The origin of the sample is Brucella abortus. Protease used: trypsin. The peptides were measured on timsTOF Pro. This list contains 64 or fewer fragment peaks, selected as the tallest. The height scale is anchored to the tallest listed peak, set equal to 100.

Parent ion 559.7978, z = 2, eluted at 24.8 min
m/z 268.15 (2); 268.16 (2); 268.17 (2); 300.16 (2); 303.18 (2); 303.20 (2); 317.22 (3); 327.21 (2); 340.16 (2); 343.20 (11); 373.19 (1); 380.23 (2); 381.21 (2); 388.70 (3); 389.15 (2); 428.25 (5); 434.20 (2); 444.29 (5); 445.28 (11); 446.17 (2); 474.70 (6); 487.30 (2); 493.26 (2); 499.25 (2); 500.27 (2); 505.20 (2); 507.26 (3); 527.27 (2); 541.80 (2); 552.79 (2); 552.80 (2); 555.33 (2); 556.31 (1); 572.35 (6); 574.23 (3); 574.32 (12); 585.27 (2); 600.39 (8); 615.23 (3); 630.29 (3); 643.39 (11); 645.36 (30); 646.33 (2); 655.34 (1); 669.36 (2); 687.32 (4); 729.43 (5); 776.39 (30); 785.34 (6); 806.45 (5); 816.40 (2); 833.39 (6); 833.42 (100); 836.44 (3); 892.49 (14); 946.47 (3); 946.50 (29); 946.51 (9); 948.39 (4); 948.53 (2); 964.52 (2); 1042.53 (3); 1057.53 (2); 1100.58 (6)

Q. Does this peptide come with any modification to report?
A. No, none to report.

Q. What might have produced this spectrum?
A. ATLGMAEQGLK, 99%

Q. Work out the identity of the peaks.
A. 268.16 b3-H2O, 317.22 y3, 343.20 b4, 388.70 y7^2+, 389.15 internal GMAE, 428.25 y4-NH3, 445.28 y4, 527.27 b6-H2O, 556.31 y5-H2O, 574.32 y5, 645.36 y6, 776.39 y7, 785.34 b8-NH3, 816.40 y8-NH3, 833.42 y8, 946.50 y9

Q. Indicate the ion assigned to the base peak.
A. You are looking at y8 at m/z 833.42, which corresponds to the last 8 residues (GMAEQGLK), charge 1+.

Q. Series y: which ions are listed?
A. y3, y4, y5, y6, y7, y8 and y9.

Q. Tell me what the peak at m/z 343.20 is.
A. The ion b4 gives the peak at m/z 343.20; it corresponds to the first 4 residues (ATLG), charge 1+.

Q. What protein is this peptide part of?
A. Succinate dehydrogenase flavoprotein subunit (sdhA, Q57AZ4), residues 37 to 47.